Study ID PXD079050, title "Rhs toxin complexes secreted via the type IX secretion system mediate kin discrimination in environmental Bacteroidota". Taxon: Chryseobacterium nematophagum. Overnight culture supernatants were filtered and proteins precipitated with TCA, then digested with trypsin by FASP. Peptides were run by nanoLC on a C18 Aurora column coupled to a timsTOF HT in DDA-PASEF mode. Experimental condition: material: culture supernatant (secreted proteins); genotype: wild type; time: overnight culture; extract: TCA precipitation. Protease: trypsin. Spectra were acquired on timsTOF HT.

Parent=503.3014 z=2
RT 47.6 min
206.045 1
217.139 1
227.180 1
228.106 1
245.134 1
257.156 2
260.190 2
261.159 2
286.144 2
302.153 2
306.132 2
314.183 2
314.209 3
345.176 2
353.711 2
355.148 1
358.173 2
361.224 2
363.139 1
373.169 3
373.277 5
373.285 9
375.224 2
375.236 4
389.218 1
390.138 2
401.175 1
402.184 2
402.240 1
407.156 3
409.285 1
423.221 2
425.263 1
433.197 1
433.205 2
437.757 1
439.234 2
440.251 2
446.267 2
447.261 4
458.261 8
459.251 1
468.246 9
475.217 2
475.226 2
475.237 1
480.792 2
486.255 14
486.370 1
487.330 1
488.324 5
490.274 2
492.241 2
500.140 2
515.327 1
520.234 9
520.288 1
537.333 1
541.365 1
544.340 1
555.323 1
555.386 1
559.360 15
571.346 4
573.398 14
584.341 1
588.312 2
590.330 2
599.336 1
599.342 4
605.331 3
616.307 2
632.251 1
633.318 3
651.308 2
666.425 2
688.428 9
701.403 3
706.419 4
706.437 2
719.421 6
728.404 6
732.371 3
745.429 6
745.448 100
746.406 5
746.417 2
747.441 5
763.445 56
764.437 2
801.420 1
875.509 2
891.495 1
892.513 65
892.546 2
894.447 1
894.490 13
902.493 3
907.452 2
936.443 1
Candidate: IFGN(deam)SLLLK - very high, 99%
Modified residues: deamidation on N4
Calculated mass: 1004.5906 Da
Error: -2.4 ppm
Backbone bonds with an ion: 7 of 8
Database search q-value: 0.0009
Neutral mass: 1004.588 Da
Order not fixed by the main ion series: L8-K9
Fragment matches:
b2 261.159
int(SLL) 314.209
int(GN(deam)SL) 373.169
y3 373.285
int(FGN(deam)S) 407.156
b4 433.205
y8-H2O^2 437.757
y4 486.370
a5 492.241
b5 520.234
y5-H2O 555.386
y5 573.398
a6 605.331
b6-NH3 616.307
b6 633.318
y6 688.428
b7-H2O 728.404
y7 745.448
b7 746.406
y8 892.513